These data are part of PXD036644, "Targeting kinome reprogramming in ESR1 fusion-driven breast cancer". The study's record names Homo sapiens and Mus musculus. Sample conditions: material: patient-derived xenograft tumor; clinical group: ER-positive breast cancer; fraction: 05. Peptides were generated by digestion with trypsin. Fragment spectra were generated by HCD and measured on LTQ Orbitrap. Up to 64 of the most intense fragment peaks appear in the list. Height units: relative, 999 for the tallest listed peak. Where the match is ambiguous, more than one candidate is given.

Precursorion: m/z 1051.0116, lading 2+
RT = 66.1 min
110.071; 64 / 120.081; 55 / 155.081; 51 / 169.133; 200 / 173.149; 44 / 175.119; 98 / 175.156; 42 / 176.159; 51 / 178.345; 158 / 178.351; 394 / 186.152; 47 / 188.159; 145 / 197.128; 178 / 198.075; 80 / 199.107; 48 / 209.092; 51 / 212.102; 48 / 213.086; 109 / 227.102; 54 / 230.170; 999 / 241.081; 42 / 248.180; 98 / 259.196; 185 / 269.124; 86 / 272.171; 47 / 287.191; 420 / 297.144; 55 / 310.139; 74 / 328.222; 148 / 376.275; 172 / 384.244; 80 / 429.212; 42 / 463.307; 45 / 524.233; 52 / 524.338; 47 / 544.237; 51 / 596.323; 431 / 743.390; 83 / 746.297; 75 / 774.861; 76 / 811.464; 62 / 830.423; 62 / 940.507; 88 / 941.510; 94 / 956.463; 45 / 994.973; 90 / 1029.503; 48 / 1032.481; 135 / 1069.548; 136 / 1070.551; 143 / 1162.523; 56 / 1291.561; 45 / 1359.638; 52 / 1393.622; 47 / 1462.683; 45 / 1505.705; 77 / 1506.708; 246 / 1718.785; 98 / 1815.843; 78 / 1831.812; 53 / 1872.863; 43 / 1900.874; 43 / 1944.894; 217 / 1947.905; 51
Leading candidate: (tmt)-GPPDFSSDEEREPTPVL
ID confidence: 99%
Modified residues: a TMT 6/10/11-plex tag on the N-terminus | Calculated mass: 2100.0214 Da | Share of listed intensity explained: 46% | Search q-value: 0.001 | Order taken from the database: P3-D4, S7-D8, R11-T14, P15-L17
Explained peaks: 120.081 imm. F, 230.170 whole tag, 259.196 a1, 287.191 b1, 310.139 int(PPD), 328.222 y3, 384.244 b2, 544.237 int(EERE), 596.323 b4, 743.390 b5, 811.464 y7, 830.423 b6, 940.507 y8, 941.510 y8 13C, 1032.481 b8, 1069.548 y9, 1070.551 y9 13C, 1505.705 y13